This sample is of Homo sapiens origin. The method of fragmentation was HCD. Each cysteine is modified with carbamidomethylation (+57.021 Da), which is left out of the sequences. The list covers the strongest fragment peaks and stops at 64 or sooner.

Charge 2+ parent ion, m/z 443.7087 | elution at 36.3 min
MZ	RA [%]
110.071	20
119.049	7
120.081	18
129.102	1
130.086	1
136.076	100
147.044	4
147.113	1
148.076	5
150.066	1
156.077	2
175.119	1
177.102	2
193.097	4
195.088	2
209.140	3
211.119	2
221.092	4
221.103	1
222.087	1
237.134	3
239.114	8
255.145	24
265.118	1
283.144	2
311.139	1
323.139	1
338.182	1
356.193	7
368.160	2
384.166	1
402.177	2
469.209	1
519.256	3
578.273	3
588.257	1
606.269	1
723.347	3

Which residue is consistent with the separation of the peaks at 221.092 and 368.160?
Gap of 147.068 observed, consistent with residue mass 147.068 for phenylalanine (F).

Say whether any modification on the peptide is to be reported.
The answer is no.

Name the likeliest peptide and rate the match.
YGFYTHV [98%]

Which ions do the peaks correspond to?
y2 255.145; y3 356.193; y4 519.256; y6 723.347; b2 221.092; b3 368.160; y2-H2O 237.134; y3-H2O 338.182; a2 193.097; internal-TH-CO 211.119; internal-TH-H2O 221.103; internal-TH 239.114; internal-YT 265.118; internal-FY-CO 283.144; internal-FY 311.139; internal-YTH-H2O 384.166; internal-YTH 402.177; internal-GFYT 469.209; Imm-H 110.071; Imm-F 120.081; Imm-Y 136.076

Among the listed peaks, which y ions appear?
y2, y3, y4 and y6.